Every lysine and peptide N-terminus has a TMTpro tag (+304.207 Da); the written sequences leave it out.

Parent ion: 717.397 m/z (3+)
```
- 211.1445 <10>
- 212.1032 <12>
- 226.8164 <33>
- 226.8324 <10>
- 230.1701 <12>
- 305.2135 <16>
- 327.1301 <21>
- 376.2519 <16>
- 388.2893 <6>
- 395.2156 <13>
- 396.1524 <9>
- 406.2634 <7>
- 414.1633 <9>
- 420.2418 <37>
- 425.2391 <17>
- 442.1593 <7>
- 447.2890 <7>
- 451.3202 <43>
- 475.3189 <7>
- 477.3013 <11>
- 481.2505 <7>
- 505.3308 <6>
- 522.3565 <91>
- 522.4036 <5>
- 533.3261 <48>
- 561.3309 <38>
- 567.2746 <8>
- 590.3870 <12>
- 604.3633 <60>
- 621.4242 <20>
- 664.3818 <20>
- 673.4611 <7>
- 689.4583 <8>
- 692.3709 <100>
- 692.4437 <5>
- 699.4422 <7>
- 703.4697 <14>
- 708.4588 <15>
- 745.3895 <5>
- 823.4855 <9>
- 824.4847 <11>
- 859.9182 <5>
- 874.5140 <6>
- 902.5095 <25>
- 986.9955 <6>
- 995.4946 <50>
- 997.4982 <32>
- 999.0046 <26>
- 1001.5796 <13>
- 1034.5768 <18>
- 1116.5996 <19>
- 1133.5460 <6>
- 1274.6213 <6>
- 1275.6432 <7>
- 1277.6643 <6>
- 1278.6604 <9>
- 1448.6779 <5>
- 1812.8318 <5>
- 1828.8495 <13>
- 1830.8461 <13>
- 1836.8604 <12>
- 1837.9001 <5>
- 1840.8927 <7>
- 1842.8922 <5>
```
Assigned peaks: y1 = 451.3202; y2 = 522.3565; y3 = 621.4242; y4 = 708.4588; y5 = 823.4855; y7 = 1034.5768; b1 = 376.2519; b2 = 447.2890; b4 = 561.3309; b5 = 692.3709; b7 = 902.5095; b8 = 1001.5796; b9 = 1116.5996; y2-NH3 = 505.3308; a5 = 664.3818; a7 = 874.5140; internal-DPN = 327.1301; internal-PNDS = 414.1633; internal-PLVD = 425.2391; internal-DPND = 442.1593; tag ion = 305.2135
Assignment: AAGGMPLVDPNDSVAK (almost certain)
Theoretical neutral mass: 2149.1698 Da
Bond coverage: 12 of 15
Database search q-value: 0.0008
Taxon: Bdellovibrio bacteriovorus
Termini: one end was not made by the enzyme

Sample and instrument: The digestion used trypsin. Instrument used: Orbitrap Fusion Lumos.